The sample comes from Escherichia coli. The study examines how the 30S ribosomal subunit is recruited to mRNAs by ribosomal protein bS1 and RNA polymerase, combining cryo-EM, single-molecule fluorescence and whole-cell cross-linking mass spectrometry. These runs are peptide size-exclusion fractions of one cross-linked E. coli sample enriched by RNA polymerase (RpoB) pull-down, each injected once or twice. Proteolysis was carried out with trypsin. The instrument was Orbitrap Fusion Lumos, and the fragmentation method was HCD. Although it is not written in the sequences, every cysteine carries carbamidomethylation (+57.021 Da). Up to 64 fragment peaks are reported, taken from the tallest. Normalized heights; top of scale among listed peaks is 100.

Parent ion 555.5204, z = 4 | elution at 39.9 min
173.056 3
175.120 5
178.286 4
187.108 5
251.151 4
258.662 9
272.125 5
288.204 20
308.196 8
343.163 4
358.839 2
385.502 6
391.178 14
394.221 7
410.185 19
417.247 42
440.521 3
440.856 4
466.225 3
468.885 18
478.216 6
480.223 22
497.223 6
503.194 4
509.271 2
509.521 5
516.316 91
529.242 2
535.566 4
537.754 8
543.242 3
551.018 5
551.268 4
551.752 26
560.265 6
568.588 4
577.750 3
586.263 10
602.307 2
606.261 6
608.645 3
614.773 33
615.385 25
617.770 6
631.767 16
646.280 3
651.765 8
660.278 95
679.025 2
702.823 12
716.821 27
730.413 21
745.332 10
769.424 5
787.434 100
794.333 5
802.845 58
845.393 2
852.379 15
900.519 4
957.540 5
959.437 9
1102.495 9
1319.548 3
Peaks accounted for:
y_1: 175.120
y_2: 288.204
y_3: 417.247
y_4: 516.316
y_4^2: 258.662
y_5: 615.385
y_5^2: 308.196
y_6: 730.413
y_7: 787.434
y_7^2: 394.221
y_8: 900.519
y_9: 957.540
b_2: 251.151
b_5: 602.307
b_7: 845.393
b_8: 959.437
b_8^2: 480.223
b_9: 1102.495
b_9^2: 551.752
b_10^2: 631.767
b_11: 1319.548
b_11^2: 660.278
b_11^3: 440.521
b_12^2: 716.821
b_12^3: 478.216
b_13^2: 745.332
b_13^3: 497.223
b_14^2: 802.845
b_14^3: 535.566
b_15^2: 852.379
b_15^3: 568.588
y_7-H2O: 769.424
b_9-NH3^2: 543.242
b_11-NH3^2: 651.765
b_14-NH3^2: 794.333
precursor-H2O^4: 551.018
precursor-NH3^4: 551.268
internal-GD: 173.056
internal-GDV: 272.125
internal-GIGD: 343.163
b_11^3 isotope: 440.856
Rank 1: LHVHDENNE[+14.0157]CGIGDVVEIR, probability 0.90
Calculated monoisotopic mass: 2218.0437 Da
Precursor mass error: +4.0 ppm
Matched intensity: 80%
Backbone bonds with an ion: 14 of 18
Protein match: Small ribosomal subunit protein uS17 (rpsQ, P0AG65)
Measured neutral mass: 2218.052 Da
Order not fixed by the main ion series: L1-H2, V3-D5, E6-N7